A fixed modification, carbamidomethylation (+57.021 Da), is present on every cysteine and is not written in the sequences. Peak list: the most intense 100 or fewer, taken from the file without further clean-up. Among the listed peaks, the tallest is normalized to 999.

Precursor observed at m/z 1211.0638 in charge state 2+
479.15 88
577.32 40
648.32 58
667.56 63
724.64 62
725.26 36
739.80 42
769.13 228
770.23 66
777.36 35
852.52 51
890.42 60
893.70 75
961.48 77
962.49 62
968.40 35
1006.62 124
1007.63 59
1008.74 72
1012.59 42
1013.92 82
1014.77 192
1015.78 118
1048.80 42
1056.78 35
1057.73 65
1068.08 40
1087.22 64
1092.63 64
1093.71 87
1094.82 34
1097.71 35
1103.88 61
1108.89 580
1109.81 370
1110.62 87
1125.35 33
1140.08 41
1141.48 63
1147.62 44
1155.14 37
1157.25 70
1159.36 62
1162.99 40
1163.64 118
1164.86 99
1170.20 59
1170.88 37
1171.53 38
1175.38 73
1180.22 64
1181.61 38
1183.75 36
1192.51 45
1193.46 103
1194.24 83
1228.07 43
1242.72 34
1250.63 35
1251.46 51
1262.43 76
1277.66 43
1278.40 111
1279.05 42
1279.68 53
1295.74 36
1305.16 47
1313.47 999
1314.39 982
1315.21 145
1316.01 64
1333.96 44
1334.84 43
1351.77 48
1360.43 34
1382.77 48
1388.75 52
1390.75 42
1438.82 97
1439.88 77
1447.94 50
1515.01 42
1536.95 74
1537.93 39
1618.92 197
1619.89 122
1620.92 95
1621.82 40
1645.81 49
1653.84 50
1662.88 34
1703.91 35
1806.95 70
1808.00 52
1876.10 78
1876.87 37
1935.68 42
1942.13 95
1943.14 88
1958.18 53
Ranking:
1) QGTTVQGSGSAGQVAMALEAGGSDGGK (0.99)
Elemental formula: C96H161N31O40S
Error: -4.4 ppm
Intensity explained: 8%
Bonds covered: 10 of 26
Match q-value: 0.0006
Source protein: KANL3/Tex30 alpha/beta hydrolase-like domain-containing protein (CHLRE_16g660024v5, A0A2K3CTH3)
Residues: 423-449
Species: Chlamydomonas reinhardtii
Measured neutral mass: 2420.113 Da
Residues whose order the peaks leave open: Q1-Q6, G7-S8, G9-G12, Q13-V14, G21-K27
Labelled peaks:
577.32: y7
648.32: y8
777.36: y9
890.42: y10
961.48: y11
1092.63: y12
1163.64: y13
1390.75: y15
1662.88: y19
1806.95: y21
1645.81: y19-NH3
1141.48: b13-H2O
1808.00: y21 isotope

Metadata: Sample from Chlamydomonas reinhardtii. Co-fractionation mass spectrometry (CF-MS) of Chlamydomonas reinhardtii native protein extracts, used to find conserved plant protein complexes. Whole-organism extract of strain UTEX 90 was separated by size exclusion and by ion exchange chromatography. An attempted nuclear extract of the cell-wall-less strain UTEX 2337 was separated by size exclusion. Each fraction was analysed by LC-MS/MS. Experimental condition: run type: fraction series; strain: UTEX 2337 (cell wall-less); material: whole cells; extract: nuclear extract (CelLytic PN kit); method: size exclusion fractionation (BioSep-SEC-s4000), Orbitrap Fusion; fraction: 34. Cleaved with trypsin. The fragment scans are low resolution (about ±0.5 m/z).